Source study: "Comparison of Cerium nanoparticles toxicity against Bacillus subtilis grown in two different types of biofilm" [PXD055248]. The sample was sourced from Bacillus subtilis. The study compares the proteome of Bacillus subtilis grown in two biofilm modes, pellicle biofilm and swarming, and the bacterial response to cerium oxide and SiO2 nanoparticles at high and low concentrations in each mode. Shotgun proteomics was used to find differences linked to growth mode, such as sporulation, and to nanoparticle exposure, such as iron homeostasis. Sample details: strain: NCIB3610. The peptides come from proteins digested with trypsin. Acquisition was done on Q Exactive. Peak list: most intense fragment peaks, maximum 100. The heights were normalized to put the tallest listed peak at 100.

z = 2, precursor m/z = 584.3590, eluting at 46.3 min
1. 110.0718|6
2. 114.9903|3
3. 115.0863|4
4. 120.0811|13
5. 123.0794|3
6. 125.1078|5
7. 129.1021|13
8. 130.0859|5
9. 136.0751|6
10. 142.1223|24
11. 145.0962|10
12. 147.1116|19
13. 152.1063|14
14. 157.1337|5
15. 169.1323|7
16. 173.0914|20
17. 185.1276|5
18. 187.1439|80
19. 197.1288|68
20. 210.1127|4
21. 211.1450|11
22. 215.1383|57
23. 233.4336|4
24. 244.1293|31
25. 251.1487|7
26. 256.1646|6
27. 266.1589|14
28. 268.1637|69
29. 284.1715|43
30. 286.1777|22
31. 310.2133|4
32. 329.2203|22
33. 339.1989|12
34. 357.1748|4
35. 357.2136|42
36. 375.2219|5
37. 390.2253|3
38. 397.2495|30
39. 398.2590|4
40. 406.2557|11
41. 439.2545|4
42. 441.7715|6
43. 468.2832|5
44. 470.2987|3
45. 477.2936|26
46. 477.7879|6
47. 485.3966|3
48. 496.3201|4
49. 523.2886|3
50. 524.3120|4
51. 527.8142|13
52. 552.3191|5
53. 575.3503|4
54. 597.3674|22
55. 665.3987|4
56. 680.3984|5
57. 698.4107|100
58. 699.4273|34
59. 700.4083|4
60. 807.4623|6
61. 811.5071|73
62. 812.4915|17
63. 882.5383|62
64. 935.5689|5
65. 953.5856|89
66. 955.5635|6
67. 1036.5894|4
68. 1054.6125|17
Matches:
  LTAAITTVLHK [99%]
Monoisotopic mass: 1166.7023 Da; Matched intensity: 81%; Backbone bonds with an ion: 10 of 10
Peak identities: 110.0718 = imm H; 129.1021 = y1-H2O; 130.0859 = y1-NH3; 145.0962 = internal TA-CO; 147.1116 = y1; 157.1337 = internal AI-CO; 173.0914 = internal TA; 185.1276 = internal AI; 187.1439 = a2; 197.1288 = b2-H2O; 215.1383 = b2; 244.1293 = internal TAA; 251.1487 = internal LH; 256.1646 = internal AAI; 266.1589 = y2-H2O; 268.1637 = b3-H2O; 284.1715 = y2; 286.1777 = b3; 339.1989 = b4-H2O; 357.2136 = b4; 397.2495 = y3; 406.2557 = y7 2+; 441.7715 = y8 2+; 468.2832 = y9-H2O 2+; 470.2987 = b5; 477.2936 = y9 2+; 496.3201 = y4; 527.8142 = y10 2+; 575.3503 = p-H2O 2+; 597.3674 = y5; 680.3984 = y6-H2O; 698.4107 = y6; 811.5071 = y7; 882.5383 = y8; 935.5689 = y9-H2O; 953.5856 = y9; 1054.6125 = y10